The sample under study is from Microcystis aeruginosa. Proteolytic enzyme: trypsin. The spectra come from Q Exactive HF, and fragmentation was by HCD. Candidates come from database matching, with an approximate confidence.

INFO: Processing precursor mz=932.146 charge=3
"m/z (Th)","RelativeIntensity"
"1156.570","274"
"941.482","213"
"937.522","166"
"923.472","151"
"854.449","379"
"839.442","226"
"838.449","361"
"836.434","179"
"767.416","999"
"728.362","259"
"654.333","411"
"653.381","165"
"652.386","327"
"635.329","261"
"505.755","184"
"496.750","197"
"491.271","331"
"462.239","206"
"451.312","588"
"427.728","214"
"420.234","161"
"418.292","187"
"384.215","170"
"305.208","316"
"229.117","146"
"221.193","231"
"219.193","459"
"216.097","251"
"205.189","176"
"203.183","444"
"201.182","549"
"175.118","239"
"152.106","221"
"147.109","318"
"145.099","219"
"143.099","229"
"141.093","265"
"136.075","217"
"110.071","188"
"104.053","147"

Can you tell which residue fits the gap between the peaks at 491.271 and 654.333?
Subtraction gives 163.062, which matches the residue mass of tyrosine (Y) (163.063).

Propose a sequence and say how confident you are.
(itraq8)-GEYLSSSQLDALSAMVADSNK(itraq8) - confident, 99%

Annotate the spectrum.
{"immonium M": 104.053, "immonium Y": 136.075, "int. SQ": 216.097, "int. LD": 229.117, "cleaved tag": 305.208, "y(4)^2": 384.215, "y(1)": 451.312, "b(2)": 491.271, "y(3)": 652.386, "b(3)": 654.333, "b(4)": 767.416, "b(5)-H2O": 836.434, "y(5)": 838.449, "b(5)": 854.449, "b(6)-H2O": 923.472, "y(6)": 937.522, "b(6)": 941.482, "b(8)": 1156.570}

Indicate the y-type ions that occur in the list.
y1, y3, y4, y5 and y6.

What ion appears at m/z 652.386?
Peak at m/z 652.386, assigned y(3): the last 3 residues (SNK), charge 1+.

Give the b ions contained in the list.
b2, b3, b4, b5, b6 and b8.